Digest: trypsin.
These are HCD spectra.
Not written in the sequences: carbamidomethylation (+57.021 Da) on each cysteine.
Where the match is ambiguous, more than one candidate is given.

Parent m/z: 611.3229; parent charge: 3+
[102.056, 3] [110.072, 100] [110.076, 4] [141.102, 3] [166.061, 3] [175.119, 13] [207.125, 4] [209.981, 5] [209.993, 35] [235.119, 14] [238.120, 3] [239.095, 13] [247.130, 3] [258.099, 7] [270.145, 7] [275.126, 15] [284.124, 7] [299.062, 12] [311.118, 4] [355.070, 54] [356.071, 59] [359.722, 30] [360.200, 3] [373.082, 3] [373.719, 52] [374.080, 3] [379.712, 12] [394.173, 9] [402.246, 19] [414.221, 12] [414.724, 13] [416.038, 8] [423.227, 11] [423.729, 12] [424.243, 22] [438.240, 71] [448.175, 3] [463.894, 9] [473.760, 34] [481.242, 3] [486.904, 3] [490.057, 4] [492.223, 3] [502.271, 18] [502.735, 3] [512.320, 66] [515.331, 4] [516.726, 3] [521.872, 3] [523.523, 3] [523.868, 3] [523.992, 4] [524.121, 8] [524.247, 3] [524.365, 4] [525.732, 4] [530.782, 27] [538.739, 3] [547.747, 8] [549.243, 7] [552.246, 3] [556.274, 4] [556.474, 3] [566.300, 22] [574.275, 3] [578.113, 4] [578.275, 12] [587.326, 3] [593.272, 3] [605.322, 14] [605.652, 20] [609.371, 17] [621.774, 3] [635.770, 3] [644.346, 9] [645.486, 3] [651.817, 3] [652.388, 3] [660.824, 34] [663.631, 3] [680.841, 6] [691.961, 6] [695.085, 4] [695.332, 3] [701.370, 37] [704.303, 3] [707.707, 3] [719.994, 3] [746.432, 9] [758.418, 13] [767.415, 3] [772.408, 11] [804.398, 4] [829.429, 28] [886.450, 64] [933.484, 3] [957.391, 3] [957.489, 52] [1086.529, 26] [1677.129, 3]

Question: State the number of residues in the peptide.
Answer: The peptide has 18 residues.

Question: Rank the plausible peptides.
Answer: RLLEPHEAGGAGGNINAR (confidence 99%)

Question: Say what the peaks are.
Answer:
  175.119 y1
  360.200 y3
  587.326 y5
  644.346 y6
  701.370 y7
  772.408 y8
  829.429 y9
  886.450 y10
  957.489 y11
  1086.529 y12
  660.824 y14++
  512.320 b4
  609.371 b5
  746.432 b6
  373.719 b6++
  438.240 b7++
  473.760 b8++
  502.271 b9++
  530.782 b10++
  566.300 b11++
  651.817 y14-H2O++
  605.322 precursor-H2O+++
  605.652 precursor-NH3+++
  207.125 int PH-CO
  235.119 int PH
  492.223 int PHEAG
  549.243 int PHEAGG
  102.056 E immonium
  110.072 H immonium

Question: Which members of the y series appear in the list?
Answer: y1, y3, y5, y6, y7, y8, y9, y10, y11, y12 and y14.

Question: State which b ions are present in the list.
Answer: b4, b5, b6, b7, b8, b9, b10 and b11.

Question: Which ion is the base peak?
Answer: The peak at m/z 110.072 comes from H immonium, that is, the immonium ion of histidine.

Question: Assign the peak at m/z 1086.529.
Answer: Identity of m/z 1086.529: y12 - the last 12 residues (EAGGAGGNINAR), charge 1+.